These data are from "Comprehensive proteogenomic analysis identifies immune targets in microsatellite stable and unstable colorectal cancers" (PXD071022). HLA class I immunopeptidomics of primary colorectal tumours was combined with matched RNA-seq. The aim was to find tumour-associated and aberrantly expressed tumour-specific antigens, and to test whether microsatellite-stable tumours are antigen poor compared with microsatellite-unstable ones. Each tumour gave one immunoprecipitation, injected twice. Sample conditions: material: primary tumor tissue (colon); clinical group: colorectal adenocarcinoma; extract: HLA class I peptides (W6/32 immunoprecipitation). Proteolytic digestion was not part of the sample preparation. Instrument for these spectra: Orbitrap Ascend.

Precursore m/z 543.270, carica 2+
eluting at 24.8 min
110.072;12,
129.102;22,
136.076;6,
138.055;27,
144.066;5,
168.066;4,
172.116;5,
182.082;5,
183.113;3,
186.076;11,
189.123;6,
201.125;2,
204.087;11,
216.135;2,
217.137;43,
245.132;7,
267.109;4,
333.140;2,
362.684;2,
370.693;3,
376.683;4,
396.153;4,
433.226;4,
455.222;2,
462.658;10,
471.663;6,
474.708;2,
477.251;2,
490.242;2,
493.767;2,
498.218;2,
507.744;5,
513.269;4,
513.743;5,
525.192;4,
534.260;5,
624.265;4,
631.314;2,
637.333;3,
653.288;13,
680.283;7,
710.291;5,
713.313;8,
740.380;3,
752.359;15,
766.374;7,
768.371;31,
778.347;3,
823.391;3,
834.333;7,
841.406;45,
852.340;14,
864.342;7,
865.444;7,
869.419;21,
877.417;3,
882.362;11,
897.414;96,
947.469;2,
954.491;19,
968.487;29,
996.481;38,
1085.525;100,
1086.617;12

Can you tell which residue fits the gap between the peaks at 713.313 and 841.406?
A residue mass of 128.095, that of lysine (K), matches the observed gap of 128.093.

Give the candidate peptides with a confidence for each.
MLKEEHEVA
Posterior probability: 99%

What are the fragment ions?
mz,ion
110.072,imm H
189.123,y2
217.137,a2
245.132,b2
267.109,int EH
396.153,int EEH
455.222,y4
525.192,int EEHE
534.260,precursor-H2O 2+
631.314,b5
713.313,y6
740.380,a6
768.371,b6
823.391,y7-H2O
841.406,y7
869.419,a7
897.414,b7
954.491,y8
968.487,a8
996.481,b8
1085.525,precursor

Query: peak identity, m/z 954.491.
That's y8 at m/z 954.491, in other words the last 8 residues (LKEEHEVA), charge 1+.